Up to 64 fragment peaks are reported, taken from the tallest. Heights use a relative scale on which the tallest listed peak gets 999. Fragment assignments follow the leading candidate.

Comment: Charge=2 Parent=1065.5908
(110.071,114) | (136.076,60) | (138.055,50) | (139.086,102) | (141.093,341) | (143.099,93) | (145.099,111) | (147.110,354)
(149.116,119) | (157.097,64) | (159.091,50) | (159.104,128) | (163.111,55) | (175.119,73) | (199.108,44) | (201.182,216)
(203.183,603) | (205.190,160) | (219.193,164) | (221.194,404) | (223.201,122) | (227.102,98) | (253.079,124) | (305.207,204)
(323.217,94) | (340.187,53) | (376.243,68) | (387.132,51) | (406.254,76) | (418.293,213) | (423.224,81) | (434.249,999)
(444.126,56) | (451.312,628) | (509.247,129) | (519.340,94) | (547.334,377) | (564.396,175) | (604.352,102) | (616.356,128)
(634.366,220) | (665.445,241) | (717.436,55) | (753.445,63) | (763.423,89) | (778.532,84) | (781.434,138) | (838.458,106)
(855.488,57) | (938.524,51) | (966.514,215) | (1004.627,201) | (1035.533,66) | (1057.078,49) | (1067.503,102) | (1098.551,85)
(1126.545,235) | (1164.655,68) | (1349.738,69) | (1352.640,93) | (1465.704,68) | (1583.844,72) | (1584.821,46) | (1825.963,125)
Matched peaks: 451.312: y1 +K[+304.2054]; 564.396: y2 +L; 665.445: y3 +T; 778.532: y4 +I; 1004.627: y6 +PE; 1164.655: y7 +C[+57.0215]; 1349.738: y9 +GQ; 1583.844: y11 +SF; 434.249: b1 +[+304.2054]-E; 547.334: b2 +I; 634.366: b3 +S; 781.434: b4 +F; 838.458: b5 +G; 966.514: b6 +Q; 1126.545: b7 +C[+57.0215]; 1352.640: b9 +PE; 1465.704: b10 +I; 616.356: b3-H2O; 763.423: b4-H2O; 406.254: a1; 519.340: a2; 753.445: a4; 938.524: a6; 1098.551: a7; 1057.078: prec-NH3++; 199.108: PE-CO internal; 227.102: PE internal; 340.187: PEI internal; 387.132: C[+57.0215]PE internal
Ranking:
1) [+304.2054]-EISFGQC[+57.0215]PEITLK[+304.2054] (prob. 0.99)
Modifications: an iTRAQ 8-plex tag on the N-terminus, carbamidomethylation on C7 and an iTRAQ 8-plex tag on K13
Formula: C81[13C]14H156N22[15N]2O28S
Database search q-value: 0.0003
Taxon: Penaeus vannamei
Observed mass: 2129.167 Da
Stretches of unproven order: P8-E9

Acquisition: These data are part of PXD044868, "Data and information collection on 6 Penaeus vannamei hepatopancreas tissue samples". The material is from Penaeus vannamei. Recorded for this sample: material: hepatopancreas; treatment: white spot syndrome virus infection; time: 12 h post infection. enzyme=trypsin. Tandem mass spectra were obtained on Q Exactive HF.